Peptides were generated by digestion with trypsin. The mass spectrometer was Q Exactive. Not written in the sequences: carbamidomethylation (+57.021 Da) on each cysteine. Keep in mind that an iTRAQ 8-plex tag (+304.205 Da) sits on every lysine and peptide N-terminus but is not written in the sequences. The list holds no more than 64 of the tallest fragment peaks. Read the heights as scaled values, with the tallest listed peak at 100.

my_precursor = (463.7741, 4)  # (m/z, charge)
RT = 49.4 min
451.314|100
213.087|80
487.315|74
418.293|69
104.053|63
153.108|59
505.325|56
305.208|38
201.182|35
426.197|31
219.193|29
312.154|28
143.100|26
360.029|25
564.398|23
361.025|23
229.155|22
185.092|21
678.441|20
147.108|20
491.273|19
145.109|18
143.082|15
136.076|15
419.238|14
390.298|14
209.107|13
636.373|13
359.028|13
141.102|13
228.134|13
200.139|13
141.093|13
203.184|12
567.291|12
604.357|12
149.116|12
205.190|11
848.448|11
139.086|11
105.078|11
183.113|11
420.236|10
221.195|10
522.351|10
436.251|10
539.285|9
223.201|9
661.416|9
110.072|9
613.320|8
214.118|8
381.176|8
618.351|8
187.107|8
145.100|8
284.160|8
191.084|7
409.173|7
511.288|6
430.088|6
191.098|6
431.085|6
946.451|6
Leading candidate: ISMPDVNLNLK
Probability correct: 99%
Other contenders: none
Elemental formula: C68[13C]14H142N20[15N]2O23S; Calculated mass: 1851.0749 Da; Explained intensity: 43%; Cleavages seen: 7 of 10; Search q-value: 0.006; Neutral mass: 1851.067 Da
Labelled peaks: immonium M at 104.053, intact tag at 305.208, int(PDV) at 312.154, a1 at 390.298, b1 at 418.293, int(PDVN) at 426.197, y1 at 451.314, b2-H2O at 487.315, b2 at 505.325, y2 at 564.398, b3-H2O at 618.351, b3 at 636.373, y3-NH3 at 661.416, y3 at 678.441, b5 at 848.448